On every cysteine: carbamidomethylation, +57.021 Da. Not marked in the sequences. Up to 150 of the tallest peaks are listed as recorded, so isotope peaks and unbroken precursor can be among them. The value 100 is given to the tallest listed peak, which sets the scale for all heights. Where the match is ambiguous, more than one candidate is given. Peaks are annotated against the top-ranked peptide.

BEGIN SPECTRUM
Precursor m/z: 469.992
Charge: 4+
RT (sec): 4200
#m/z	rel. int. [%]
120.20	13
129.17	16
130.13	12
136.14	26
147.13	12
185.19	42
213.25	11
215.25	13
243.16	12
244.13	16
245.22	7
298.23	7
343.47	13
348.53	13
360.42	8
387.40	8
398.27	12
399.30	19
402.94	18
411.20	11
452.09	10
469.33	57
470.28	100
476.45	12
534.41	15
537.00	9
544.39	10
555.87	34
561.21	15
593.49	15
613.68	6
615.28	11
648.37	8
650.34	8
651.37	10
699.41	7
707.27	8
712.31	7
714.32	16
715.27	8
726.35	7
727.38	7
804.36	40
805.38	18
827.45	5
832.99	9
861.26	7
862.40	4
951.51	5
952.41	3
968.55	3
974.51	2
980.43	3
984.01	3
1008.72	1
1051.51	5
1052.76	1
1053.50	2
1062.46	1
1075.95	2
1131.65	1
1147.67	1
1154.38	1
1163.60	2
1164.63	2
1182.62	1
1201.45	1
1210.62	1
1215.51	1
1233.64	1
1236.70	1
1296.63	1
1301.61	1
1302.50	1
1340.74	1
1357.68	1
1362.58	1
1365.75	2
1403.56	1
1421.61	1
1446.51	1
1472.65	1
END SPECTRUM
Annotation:
147.13 y1 +K
244.13 y2 +P
650.34 y5 +DKY
707.27 y6 +G
804.36 y7 +P
402.94 y7(2+)
951.51 y8 +M[+15.9949]
476.45 y8(2+)
1163.60 y10 +LV
832.99 y14(2+)
555.87 y14(3+)
593.49 y15(3+) +L
213.25 b2 +VL
714.32 b6
827.45 b7 +L
129.17 y1-H2O
399.30 b4-H2O
185.19 a2
537.00 y13(3+) or b9(2+)
120.20 Imm-F
136.14 Imm-Y
715.27 b6+i
805.38 y7+i
952.41 y8+i
Assignment: VLGFCHLVM[+15.9949]PGDKYPK (prob. 0.99)
Modifications: oxidation on M9; Elemental formula: C86H133N21O22S2; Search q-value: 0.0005; Neutral mass: 1875.939 Da

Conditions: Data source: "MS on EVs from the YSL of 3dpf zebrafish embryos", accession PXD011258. The origin of the sample is Danio rerio. Experimental condition: material: extracellular vesicles. Proteins were proteolysed with trypsin. The instrument was LTQ Orbitrap, and the fragmentation method was HCD. Expect fragment mass errors of up to 0.5 m/z.